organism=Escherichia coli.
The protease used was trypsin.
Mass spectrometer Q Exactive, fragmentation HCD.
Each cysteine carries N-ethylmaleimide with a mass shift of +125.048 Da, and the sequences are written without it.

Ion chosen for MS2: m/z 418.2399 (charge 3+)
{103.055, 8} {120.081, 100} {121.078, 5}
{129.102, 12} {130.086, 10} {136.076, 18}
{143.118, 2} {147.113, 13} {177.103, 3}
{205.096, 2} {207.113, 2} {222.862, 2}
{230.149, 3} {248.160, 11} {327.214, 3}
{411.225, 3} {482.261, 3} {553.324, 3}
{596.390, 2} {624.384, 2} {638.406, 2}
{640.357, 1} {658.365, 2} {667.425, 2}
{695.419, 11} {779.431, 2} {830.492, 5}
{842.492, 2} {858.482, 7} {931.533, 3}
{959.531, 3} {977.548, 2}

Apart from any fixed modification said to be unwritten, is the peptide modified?
No modifications to list.

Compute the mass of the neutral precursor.
The value is 1251.698 Da, the product of (m/z − 1.00728) and 3.

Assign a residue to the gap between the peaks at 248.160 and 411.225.
The step is 163.065; tyrosine (Y) has residue mass 163.063 and matches it.

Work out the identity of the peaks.
120.081 = imm. F, 136.076 = imm. Y, 147.113 = y1, 129.102 = y1-H2O, 248.160 = y2, 130.086 = y1-NH3, 327.214 = int(GLR), 553.324 = y10(2+), 177.103 = a2, 482.261 = y4, 230.149 = y2-H2O, 411.225 = y3, 658.365 = b6, 205.096 = b2, 779.431 = y7, 842.492 = b8, 640.357 = b6-H2O

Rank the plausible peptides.
1) FGLRPSIAYTK | 99%

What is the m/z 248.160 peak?
m/z 248.160 is due to y2, that is, the last 2 residues (TK), charge 1+.

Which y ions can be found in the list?
y1, y2, y3, y4, y7 and y10.

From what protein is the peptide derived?
Outer membrane porin F (ompF, P02931), residues 289 to 299.

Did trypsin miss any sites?
None present.